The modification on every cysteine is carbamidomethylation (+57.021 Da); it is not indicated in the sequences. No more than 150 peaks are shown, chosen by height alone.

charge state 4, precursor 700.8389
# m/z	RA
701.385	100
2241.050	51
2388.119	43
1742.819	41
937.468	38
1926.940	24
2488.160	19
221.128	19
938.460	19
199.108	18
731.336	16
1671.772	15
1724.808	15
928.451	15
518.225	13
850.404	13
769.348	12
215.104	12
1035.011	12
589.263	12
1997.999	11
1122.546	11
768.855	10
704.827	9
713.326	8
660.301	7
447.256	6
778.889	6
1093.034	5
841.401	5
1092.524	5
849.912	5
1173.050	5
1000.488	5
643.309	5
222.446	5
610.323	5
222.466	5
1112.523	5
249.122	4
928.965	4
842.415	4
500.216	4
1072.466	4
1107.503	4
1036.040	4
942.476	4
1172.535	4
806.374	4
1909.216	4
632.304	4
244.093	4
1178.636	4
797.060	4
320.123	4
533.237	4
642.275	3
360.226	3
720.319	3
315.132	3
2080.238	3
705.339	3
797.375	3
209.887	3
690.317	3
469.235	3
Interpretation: DVPTFGDAAAIADQIVQLPTEYSNVK with a calcium ion in place of two protons (+37.947 Da) (unlocalised)
How sure: highly likely
From protein: ATP synthase subunit gamma (BJF96_g4716, A0A2J8DV25) | Residues: 161-186 | Precursor neutral mass: 2799.326 Da
Ions assigned:
y3 360.226
y4 447.256
y5 610.323
y8 937.468
y8^2 469.235
y14 1671.772
y15 1742.819
y16^2 928.451
y17 1926.940
y18 1997.999
y19^2 1035.011
y20^2 1092.524
y21 2241.050
y22 2388.119
b2 215.104
y15-H2O 1724.808
y21-NH3^2 1112.523
int PT 199.108
int TF-CO 221.128
int GDA 244.093
int TF 249.122
int FGD 320.123
int PTFGD 518.225
int PTFGDA 589.263
y20^2 M+1 1093.034

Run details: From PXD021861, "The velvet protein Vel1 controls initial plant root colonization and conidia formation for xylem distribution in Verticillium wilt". Source organism: Verticillium dahliae JR2. The sample: strain: JR2; material: mycelium; medium: potato dextrose medium; time: 72 h growth; extract: GFP-Trap affinity pull-down. Proteolytic enzyme: trypsin. The instrument used was Q Exactive HF. The software merged each recognised isotope cluster into one peak at charge 1.